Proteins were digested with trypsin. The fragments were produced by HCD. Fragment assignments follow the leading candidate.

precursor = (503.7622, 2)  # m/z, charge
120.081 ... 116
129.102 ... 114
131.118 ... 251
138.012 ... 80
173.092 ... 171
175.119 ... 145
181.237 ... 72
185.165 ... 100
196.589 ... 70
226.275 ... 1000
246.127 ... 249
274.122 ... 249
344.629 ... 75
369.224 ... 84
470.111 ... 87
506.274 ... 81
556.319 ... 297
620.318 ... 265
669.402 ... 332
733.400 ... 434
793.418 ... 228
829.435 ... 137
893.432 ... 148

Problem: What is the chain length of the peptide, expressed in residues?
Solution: It contains 8 residues.

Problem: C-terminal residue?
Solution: Arginine, symbol R.

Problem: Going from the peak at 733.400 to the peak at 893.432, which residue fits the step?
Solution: Observed difference: 160.032. Matching residue: cysteine (C) with carbamidomethylation. Residue mass: 160.031.

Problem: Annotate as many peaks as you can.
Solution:
y1	175.119
y4	506.274
y5	620.318
y6	733.400
y7	893.432
b2	274.122
y5-CH4SO	556.319
y6-CH4SO	669.402
y7-CH4SO	829.435
a2	246.127

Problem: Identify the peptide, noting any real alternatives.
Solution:
1) LC[Carbamidomethyl]LNAM[Oxidation]IR, 99%